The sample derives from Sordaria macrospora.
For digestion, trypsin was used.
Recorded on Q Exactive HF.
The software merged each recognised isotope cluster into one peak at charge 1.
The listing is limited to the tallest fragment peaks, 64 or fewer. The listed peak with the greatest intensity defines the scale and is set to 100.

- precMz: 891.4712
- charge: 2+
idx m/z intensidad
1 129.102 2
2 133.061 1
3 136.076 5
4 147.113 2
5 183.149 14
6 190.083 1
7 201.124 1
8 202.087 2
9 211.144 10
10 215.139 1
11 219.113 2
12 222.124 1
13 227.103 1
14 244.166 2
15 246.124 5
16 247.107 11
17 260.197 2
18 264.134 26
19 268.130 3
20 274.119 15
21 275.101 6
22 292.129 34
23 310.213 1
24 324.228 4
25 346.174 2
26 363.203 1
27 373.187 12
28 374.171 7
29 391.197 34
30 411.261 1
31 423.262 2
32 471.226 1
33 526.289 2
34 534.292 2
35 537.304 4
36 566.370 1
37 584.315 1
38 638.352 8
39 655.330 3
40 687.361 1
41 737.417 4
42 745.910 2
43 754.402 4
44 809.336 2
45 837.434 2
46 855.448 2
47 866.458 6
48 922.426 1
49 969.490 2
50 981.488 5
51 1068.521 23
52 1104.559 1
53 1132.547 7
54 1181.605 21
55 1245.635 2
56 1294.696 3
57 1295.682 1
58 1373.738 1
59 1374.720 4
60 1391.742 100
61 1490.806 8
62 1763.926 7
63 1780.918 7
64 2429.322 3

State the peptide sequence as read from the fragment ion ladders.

The precursor's neutral mass is 1780.928 Da, given m/z 891.4712 and charge 2+.

y series, read from the C-terminus, beginning at water plus a proton (19.018):
y1 147.113: +128.095 = K
y2 260.197: +113.084 = L/I
y3 423.262: +163.065 = Y
y4 537.304: +114.042 = N
y5 638.352: +101.048 = T
y6 737.417: +99.065 = V
y7 866.458: +129.041 = E
y8 981.488: +115.030 = D
y9 1068.521: +87.033 = S
y10 1181.605: +113.084 = L/I
y11 1294.696: +113.091 = L/I
y12 1391.742: +97.046 = P
y13 1490.806: +99.064 = V
Gap between the last y ion and the whole peptide (MH+): 291.13 = a gap (could be Q + Y, in either order)

b-ion series, N-terminus onward, starting at 1.007 (a proton):
b2 292.129: +291.122 = a gap (could be Q + Y, in either order)
b3 391.197: +99.068 = V
b 1245.635: +854.438 = a gap of unknown composition

Combined: (291.122 Da)VPLLSDEVTNYLK. These steps give only the mass of each gap. Read L as L or I.

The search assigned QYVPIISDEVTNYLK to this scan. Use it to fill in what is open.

The gap of 291.122 is QY, calculated 291.122.
Calculated mass 1780.925 Da; observed 1780.928 Da.

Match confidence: 99%
Peak identities:
1391.742 y12
292.129 b2
391.197 b3
264.134 a2
1068.521 y9
1181.605 y10
274.119 b2-H2O
183.149 internal PI-CO
373.187 b3-H2O
211.144 internal PI
638.352 y5
1490.806 y13
374.171 b3-NH3
275.101 b2-NH3
866.458 y7
136.076 imm Y
981.488 y8
324.228 internal PII
1374.720 y12-NH3
737.417 y6
537.304 y4
655.330 internal PIISDE
1294.696 y11
129.102 y1-H2O
147.113 y1
526.289 internal PIISD
423.262 y3
260.197 y2
745.910 y13++
1245.635 b11
471.226 b4-NH3
310.213 internal VPI
1373.738 y12-H2O
411.261 internal PIIS
201.124 internal IS
363.203 a3